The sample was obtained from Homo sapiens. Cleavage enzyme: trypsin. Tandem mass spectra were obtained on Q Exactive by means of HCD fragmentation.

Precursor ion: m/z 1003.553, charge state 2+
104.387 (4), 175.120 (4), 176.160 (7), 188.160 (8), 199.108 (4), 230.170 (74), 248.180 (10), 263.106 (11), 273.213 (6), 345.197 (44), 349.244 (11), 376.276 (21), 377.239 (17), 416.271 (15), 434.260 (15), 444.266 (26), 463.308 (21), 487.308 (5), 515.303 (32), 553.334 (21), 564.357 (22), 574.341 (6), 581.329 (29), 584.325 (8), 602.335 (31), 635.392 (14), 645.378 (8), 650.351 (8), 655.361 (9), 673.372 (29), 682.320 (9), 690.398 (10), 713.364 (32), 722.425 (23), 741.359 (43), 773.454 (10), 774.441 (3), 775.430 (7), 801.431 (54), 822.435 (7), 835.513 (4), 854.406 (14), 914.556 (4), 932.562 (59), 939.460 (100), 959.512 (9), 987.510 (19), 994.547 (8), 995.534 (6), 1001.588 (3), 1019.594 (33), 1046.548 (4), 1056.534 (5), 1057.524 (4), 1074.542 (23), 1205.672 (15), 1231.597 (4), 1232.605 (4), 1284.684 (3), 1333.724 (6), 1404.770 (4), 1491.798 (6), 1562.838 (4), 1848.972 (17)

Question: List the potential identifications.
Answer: (+229.16)-DVASAQWSPLSATSK(+229.16) (prob. 0.99)

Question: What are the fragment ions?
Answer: 230.170 cleaved tag, 345.197 b1, 376.276 y1, 416.271 a2, 444.266 b2, 463.308 y2, 487.308 a3, 515.303 b3, 564.357 y3, 574.341 a4, 584.325 b4-H2O, 602.335 b4, 635.392 y4, 645.378 a5, 655.361 b5-H2O, 673.372 b5, 722.425 y5, 801.431 b6, 835.513 y6, 914.556 y7-H2O, 932.562 y7, 959.512 a7, 987.510 b7, 994.547 p-H2O 2+, 1001.588 y8-H2O, 1019.594 y8, 1046.548 a8, 1056.534 b8-H2O, 1057.524 b8-NH3, 1074.542 b8, 1205.672 y9, 1284.684 b10, 1333.724 y10, 1404.770 y11, 1491.798 y12, 1562.838 y13

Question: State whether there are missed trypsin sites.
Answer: No missed cleavages.

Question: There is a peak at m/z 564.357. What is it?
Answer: The ion at m/z 564.357 is y3, corresponding to the last 3 residues (TSK), charge 1+.